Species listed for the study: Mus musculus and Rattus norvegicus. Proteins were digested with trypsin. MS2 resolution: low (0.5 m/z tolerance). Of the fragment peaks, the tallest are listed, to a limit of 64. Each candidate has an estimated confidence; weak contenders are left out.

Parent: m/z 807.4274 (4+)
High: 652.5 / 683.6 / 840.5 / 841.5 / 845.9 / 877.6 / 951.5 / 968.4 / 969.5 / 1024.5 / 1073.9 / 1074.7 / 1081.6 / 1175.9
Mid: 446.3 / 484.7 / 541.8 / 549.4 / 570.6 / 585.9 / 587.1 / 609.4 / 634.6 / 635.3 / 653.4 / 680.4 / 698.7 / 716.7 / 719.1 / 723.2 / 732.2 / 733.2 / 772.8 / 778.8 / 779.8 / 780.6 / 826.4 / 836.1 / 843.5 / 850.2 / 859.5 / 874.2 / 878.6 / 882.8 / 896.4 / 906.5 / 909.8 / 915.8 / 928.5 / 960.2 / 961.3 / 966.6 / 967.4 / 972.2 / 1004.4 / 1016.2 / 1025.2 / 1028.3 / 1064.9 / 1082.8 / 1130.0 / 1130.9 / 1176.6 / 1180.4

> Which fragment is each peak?
1073.9 -> b20++, 968.4 -> y8, 840.5 -> y7, 1024.5 -> b19++, 652.5 -> b6, 1175.9 -> y20++, 969.5 -> y8 isotope, 877.6 -> b9, 1081.6 -> y9, 841.5 -> y7 isotope, 845.9 -> b16++, 680.4 -> y6, 1082.8 -> y9 isotope, 609.4 -> y5, 878.6 -> b9 isotope, 653.4 -> b6 isotope, 882.8 -> y15++, 859.5 -> b9-H2O, 446.3 -> y4, 960.2 -> b18++, 719.1 -> y12++

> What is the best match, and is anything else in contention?
KTVPPEPGAPVDFQLLTQQVIQC(cam)AYDIAK 0.99

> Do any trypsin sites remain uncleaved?
The sequence shows 1: after K1.

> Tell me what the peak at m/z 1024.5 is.
Peak m/z 1024.5 -> b19++: the first 19 residues (KTVPPEPGAPVDFQLLTQQ), charge 2+.